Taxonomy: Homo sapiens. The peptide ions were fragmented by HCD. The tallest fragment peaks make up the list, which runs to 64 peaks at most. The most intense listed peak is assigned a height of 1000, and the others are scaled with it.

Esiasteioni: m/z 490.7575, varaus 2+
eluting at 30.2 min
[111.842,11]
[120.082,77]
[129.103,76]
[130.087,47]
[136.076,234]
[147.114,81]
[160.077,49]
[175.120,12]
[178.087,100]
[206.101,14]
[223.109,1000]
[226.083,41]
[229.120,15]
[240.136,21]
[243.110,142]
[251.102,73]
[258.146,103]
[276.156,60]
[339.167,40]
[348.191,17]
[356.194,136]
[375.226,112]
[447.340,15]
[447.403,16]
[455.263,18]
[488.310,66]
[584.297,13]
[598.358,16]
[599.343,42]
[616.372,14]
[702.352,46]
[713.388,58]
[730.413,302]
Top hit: SYNQLVEK
ID confidence: secure
Modified residues: none | Chemical formula: C43H69N11O15 | Theoretical neutral mass: 979.4975 Da | Explained intensity: 85% | Taxon: Homo sapiens | Neutral mass: 979.500 Da
Interpreted peaks: 223.11 [a2], 730.41 [y6], 136.08 [imm Y], 243.11 [NQ internal], 356.19 [NQL internal], 375.23 [y3], 258.15 [y2-18], 147.11 [y1], 129.10 [y1-18], 251.10 [b2], 488.31 [y4], 276.16 [y2], 713.39 [y6-17], 130.09 [y1-17], 599.34 [y5-17], 455.26 [NQLV internal], 598.36 [y5-18], 229.12 [VE internal], 616.37 [y5]